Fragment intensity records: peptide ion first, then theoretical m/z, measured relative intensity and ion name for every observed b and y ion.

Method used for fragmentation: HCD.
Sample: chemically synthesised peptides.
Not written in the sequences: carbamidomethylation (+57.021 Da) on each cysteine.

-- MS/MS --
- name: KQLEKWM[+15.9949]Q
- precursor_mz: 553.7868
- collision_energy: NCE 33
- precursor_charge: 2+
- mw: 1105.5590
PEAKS
- pk 147.076 571 = y1
- pk 257.161 285 = b2
- pk 294.112 500 = y2
- pk 480.191 428 = y3
- pk 480.752 71 = b7++
- pk 499.287 214 = b4
- pk 608.286 428 = y4
- pk 627.382 214 = b5
- pk 737.329 428 = y5
- pk 813.462 71 = b6
- pk 850.413 999 = y6
- pk 978.471 500 = y7

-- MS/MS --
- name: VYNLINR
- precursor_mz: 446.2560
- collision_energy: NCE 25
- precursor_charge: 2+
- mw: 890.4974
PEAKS
- pk 175.119 30 = y1
- pk 263.139 180 = b2
- pk 289.162 70 = y2
- pk 377.182 120 = b3
- pk 396.722 40 = y6++
- pk 402.246 180 = y3
- pk 490.266 20 = b4
- pk 515.330 200 = y4
- pk 629.373 999 = y5
- pk 792.436 270 = y6

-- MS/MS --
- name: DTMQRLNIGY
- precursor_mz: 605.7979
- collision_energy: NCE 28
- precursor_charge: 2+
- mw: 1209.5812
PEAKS
- pk 182.081 679 = y1
- pk 217.082 230 = b2
- pk 239.103 949 = y2
- pk 348.122 20 = b3
- pk 352.187 160 = y3
- pk 373.187 20 = b6++
- pk 430.208 240 = b7++
- pk 466.230 30 = y4
- pk 476.181 20 = b4
- pk 486.750 180 = b8++
- pk 497.761 70 = y8++
- pk 515.261 70 = b9++
- pk 579.314 20 = y5
- pk 632.282 180 = b5
- pk 735.415 190 = y6
- pk 745.366 230 = b6
- pk 859.409 999 = b7
- pk 863.473 340 = y7
- pk 972.493 739 = b8
- pk 994.514 280 = y8
- pk 1029.515 430 = b9

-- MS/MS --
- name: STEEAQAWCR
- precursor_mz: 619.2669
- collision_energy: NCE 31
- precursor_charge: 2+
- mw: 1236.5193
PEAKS
- pk 175.119 879 = y1
- pk 189.087 310 = b2
- pk 318.130 190 = b3
- pk 335.150 310 = y2
- pk 447.172 140 = b4
- pk 521.229 529 = y3
- pk 592.266 829 = y4
- pk 720.325 709 = y5
- pk 791.362 999 = y6
- pk 920.404 669 = y7
- pk 1049.447 460 = y8

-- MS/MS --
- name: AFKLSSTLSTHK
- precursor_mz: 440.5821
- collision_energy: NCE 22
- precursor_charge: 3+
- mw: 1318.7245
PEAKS
- pk 147.113 70 = y1
- pk 219.113 120 = b2
- pk 236.629 100 = y4++
- pk 284.172 70 = y2
- pk 293.171 180 = y5++
- pk 317.682 10 = b6++
- pk 343.695 100 = y6++
- pk 347.208 20 = b3
- pk 368.205 140 = b7++
- pk 385.219 120 = y3
- pk 387.211 60 = y7++
- pk 424.747 20 = b8++
- pk 430.727 60 = y8++
- pk 460.292 40 = b4
- pk 468.263 20 = b9++
- pk 472.251 999 = y4
- pk 487.269 210 = y9++
- pk 547.324 50 = b5
- pk 551.317 809 = y10++
- pk 585.336 390 = y5
- pk 587.317 50 = b11++
- pk 624.851 210 = y11++
- pk 634.356 90 = b6
- pk 686.383 70 = y6
- pk 735.404 340 = b7
- pk 773.415 30 = y7
- pk 848.488 30 = b8
- pk 860.447 40 = y8
- pk 973.531 30 = y9

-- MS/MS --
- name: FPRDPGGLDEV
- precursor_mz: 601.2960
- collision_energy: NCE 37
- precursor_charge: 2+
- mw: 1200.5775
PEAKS
- pk 118.086 230 = y1
- pk 245.128 30 = b2
- pk 364.180 40 = b7++
- pk 401.230 90 = b3
- pk 478.235 90 = b9++
- pk 516.257 420 = b4
- pk 670.331 140 = b6
- pk 727.352 809 = b7
- pk 840.436 240 = b8
- pk 955.463 999 = b9
- pk 957.464 50 = y9
- pk 1054.516 60 = y10
- pk 1084.506 140 = b10